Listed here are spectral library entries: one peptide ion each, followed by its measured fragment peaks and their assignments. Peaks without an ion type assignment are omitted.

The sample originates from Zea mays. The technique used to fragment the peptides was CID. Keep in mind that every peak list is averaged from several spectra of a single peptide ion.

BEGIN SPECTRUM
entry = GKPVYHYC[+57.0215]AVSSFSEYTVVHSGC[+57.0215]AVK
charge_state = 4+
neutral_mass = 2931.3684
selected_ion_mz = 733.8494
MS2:
497.242[21] int. PVYH
529.269[17] y10++
534.263[19] y5
610.800[24] y11++
621.295[57] y6
660.302[22] int. PVYHY
718.836[41] y13++
758.350[99] y7
792.365[36] b14++
820.334[23] int. PVYHYC[+57.0215]
835.883[25] y15++
851.037[18] y22+++
857.415[81] y8
879.396[53] y16++
916.411[100] y24+++
956.483[39] y9
1044.468[16] y19++
1057.530[39] y10
1220.596[17] y11
END SPECTRUM
Confidence: very strong, 99%